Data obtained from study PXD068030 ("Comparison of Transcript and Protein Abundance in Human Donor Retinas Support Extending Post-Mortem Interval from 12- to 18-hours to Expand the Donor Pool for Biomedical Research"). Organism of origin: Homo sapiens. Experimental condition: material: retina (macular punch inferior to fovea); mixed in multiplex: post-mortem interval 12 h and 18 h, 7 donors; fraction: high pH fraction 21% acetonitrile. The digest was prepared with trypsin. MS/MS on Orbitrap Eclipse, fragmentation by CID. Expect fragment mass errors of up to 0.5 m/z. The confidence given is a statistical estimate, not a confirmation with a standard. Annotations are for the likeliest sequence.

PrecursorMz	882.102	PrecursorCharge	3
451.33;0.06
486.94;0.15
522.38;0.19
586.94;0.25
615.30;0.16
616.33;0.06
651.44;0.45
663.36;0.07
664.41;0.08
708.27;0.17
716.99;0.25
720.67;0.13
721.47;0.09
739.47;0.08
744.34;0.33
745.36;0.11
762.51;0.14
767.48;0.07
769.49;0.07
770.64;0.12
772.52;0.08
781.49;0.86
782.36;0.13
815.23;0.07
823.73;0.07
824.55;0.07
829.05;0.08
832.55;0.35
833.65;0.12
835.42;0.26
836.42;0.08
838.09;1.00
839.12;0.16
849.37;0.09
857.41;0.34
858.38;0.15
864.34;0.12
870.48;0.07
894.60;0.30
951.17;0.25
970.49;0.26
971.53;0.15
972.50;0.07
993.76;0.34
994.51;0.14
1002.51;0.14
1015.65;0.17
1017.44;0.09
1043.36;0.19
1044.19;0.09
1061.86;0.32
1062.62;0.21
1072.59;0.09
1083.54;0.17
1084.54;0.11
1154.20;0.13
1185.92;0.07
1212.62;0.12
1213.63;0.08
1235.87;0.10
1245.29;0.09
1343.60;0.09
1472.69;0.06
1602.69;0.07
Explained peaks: 615.30 y4, 744.34 y5 +E, 857.41 y6 +L, 970.49 y7 +L, 1083.54 y8 +L, 1212.62 y9 +E, 1343.60 y10 +M, 1472.69 y11 +E, 835.42 b6, 486.94 b7++ +H, 586.94 b9++ +AE, 651.44 b10++ +E, 716.99 b11++ +M, 781.49 b12++ +E, 838.09 b13++ +L, 894.60 b14++ +L, 951.17 b15++ +L, 1015.65 b16++ +E, 1072.59 b17++ +N, 1154.20 b18++ +Y, 1235.87 b19++ +Y, 663.36 y10-H2O++, 772.52 b12-H2O++, 829.05 b13-H2O++, 451.33 a2, 522.38 b8++ or a3, 616.33 y4 isotope, 745.36 y5 isotope, 836.42 b6 isotope, 858.38 y6 isotope, 971.53 y7 isotope, 1084.54 y8 isotope, 1213.63 y9 isotope
Candidate sequences:
1. [TMTpro]-SSAGIDHAEEMELLLENYYR	0.99
Modified residues: a TMTpro tag on the N-terminus
Theoretical neutral mass: 2643.2811 Da
Matched intensity: 64%
Cleavages seen: 13 of 19
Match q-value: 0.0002
From protein: Magnesium transporter MRS2 homolog, mitochondrial (MRS2, Q9HD23)
Observed mass: 2643.284 Da